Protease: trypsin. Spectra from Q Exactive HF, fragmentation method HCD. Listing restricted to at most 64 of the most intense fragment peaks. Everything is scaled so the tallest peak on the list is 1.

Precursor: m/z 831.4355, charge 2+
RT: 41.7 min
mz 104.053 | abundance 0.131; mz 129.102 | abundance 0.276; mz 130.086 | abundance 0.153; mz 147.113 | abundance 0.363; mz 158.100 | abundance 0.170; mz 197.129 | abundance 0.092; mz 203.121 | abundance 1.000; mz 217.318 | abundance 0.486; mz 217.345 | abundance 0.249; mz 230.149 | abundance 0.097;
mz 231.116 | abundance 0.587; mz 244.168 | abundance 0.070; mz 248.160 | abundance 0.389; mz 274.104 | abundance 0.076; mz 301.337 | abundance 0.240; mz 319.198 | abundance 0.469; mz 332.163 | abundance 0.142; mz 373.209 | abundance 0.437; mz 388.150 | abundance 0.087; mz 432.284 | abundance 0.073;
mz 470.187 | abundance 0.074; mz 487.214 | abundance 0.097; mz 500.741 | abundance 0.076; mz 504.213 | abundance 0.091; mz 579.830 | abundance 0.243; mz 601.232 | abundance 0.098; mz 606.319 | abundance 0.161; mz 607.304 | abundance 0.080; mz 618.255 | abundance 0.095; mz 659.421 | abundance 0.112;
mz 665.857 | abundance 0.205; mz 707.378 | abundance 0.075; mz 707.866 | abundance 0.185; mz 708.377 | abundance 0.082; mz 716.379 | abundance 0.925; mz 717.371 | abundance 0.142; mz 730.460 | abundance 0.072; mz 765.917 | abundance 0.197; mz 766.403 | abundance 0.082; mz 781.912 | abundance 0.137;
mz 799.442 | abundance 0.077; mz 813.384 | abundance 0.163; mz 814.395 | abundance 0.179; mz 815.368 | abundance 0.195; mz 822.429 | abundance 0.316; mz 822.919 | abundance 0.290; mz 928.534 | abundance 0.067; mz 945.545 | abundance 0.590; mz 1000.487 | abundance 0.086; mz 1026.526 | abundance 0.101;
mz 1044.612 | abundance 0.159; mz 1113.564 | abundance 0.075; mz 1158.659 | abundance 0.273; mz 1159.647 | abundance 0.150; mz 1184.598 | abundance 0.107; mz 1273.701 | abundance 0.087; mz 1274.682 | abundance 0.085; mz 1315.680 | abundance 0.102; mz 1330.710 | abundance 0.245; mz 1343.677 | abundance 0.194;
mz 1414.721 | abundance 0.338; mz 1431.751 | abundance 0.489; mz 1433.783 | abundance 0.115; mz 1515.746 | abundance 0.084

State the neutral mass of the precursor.
Take the m/z, subtract 1.00728, multiply what remains by 2, and you get 1660.856 Da.

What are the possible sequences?
MVTGDNVNTARAIATK 99%

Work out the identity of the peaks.
147.113: y1; 248.160: y2; 319.198: y3; 432.284: y4; 659.421: y6; 730.460: y7; 945.545: y9; 1044.612: y10; 1158.659: y11; 579.830: y11(2+); 1273.701: y12; 1330.710: y13; 665.857: y13(2+); 1431.751: y14; 716.379: y14(2+); 765.917: y15(2+); 231.116: b2; 332.163: b3; 504.213: b5; 618.255: b6; 1343.677: b13; 1414.721: b14; 707.866: b14(2+); 1515.746: b15; 129.102: y1-H2O; 130.086: y1-NH3; 230.149: y2-H2O; 928.534: y9-NH3; 707.378: y14-H2O(2+); 601.232: b6-NH3; 203.121: a2; 1315.680: a13; 822.429: prec-H2O(2+); 822.919: prec-NH3(2+); 274.104: int. TGD; 104.053: imm(M)

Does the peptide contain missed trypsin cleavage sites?
1 missed: after R11.

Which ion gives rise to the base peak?
The signal at m/z 203.121 corresponds to a2, namely the first 2 residues (MV), charge 1+, minus CO.

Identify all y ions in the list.
y1, y2, y3, y4, y6, y7, y9, y10, y11, y12, y13, y14 and y15.